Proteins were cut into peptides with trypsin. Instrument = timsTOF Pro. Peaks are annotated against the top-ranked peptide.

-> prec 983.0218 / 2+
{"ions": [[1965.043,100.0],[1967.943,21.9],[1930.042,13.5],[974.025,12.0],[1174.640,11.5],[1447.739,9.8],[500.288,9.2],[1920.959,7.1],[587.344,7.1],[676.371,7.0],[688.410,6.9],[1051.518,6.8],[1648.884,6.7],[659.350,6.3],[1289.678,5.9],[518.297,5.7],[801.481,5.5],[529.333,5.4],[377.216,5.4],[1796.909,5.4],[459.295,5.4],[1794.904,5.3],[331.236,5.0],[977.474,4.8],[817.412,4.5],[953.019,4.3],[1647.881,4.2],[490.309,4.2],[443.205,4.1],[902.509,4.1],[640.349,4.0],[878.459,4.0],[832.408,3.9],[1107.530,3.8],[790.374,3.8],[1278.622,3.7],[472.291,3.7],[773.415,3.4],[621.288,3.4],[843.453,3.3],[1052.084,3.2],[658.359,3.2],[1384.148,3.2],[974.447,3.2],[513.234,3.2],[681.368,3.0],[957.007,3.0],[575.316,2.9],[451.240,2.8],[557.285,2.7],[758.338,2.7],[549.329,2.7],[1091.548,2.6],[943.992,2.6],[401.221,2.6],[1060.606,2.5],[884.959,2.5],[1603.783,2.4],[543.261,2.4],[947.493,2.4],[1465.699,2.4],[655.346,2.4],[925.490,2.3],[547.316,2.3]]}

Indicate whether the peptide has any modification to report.
Reportable modification: yes; deamidation on N8.

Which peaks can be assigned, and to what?
y3 = 331.236, y4 = 459.295, y5 = 587.344, y6 = 688.410, y7 = 801.481, y10 = 1060.606, y12 = 1174.640, y13 = 1289.678, y15 = 1447.739, y17 = 1647.881, y18 = 1794.904, y19++ = 947.493, b5 = 518.297, b6 = 575.316, b7 = 676.371, b5-H2O = 500.288, b7-H2O = 658.359, p-H2O++ = 974.025, y17 isotope = 1648.884

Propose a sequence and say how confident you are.
AVFSLGTN[+0.9840]GGASTLTQQLAK, very strong

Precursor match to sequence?
The theoretical m/z is 983.0180, which gives an error of +3.9 ppm.